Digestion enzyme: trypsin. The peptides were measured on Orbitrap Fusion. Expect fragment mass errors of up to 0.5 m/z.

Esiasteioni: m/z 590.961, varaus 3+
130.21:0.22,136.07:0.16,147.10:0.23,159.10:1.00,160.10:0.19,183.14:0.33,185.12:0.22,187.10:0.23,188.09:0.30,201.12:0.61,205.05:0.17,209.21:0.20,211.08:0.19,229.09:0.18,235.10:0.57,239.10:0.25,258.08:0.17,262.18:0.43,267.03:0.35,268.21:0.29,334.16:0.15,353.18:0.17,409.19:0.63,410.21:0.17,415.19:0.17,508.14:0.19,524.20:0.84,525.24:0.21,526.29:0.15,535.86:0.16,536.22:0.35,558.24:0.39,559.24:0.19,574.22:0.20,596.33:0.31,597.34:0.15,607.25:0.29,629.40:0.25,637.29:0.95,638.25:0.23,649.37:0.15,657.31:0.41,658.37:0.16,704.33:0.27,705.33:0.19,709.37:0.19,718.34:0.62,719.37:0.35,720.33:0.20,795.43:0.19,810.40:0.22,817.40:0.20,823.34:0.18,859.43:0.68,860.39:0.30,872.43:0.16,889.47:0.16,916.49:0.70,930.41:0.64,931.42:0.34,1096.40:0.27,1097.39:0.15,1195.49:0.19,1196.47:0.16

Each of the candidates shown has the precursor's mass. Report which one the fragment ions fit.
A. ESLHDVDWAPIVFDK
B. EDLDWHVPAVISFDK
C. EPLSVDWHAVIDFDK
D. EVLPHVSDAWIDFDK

EVLPHVSDAWIDFDK, listed as D. For the b and y ions, the match counts are 6 for A, 6 for B, 7 for C and 10 for D.

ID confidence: 99%
Peaks accounted for: {"y1": 147.10, "W immonium": 159.10, "a2": 201.12, "y3++": 205.05, "b2-H2O": 211.08, "b2": 229.09, "y2": 262.18, "y3": 409.19, "y3 isotope": 410.21, "y4": 524.20, "y4 isotope": 525.24, "b5-H2O": 558.24, "b5-H2O isotope": 559.24, "y5": 637.29, "y5 isotope": 638.25, "b6-H2O": 657.31, "b6-H2O isotope": 658.37, "y6": 823.34, "b8-H2O": 859.43, "b8-H2O isotope": 860.39, "b9-H2O": 930.41, "b9-H2O isotope": 931.42, "y9": 1096.40, "y9 isotope": 1097.39, "y10": 1195.49, "y10 isotope": 1196.47}